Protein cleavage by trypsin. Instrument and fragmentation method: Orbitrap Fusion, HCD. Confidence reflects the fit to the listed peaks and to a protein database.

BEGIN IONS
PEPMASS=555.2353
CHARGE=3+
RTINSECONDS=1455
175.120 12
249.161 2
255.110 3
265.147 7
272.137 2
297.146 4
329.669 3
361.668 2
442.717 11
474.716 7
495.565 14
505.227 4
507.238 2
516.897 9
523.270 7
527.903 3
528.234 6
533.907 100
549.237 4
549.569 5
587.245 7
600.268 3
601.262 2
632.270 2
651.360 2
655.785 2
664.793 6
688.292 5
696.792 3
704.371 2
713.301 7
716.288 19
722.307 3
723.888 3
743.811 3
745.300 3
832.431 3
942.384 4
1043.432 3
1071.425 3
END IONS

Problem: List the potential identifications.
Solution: DREGEEPEEM[+15.9949]RDR
Probability: 0.99

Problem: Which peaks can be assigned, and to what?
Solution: 533.907 [precursor-CH4SO³⁺]; 716.288 [b6]; 175.120 [y1]; 442.717 [y7-CH4SO²⁺]; 516.897 [y12³⁺]; 587.245 [b5]; 265.147 [y4-CH4SO²⁺]; 474.716 [y7²⁺]; 664.793 [y11-CH4SO²⁺]; 549.569 [precursor-NH3³⁺]; 688.292 [a6]; 549.237 [precursor-H2O³⁺]; 942.384 [b8]; 297.146 [y4²⁺]; 745.300 [b12²⁺]; 255.110 [b2-NH3]; 696.792 [y11²⁺]; 1071.425 [b9]; 329.669 [y5-CH4SO²⁺]; 600.268 [y10-CH4SO²⁺]; 1043.432 [a9]; 632.270 [y10²⁺]; 361.668 [y5²⁺]; 272.137 [b2]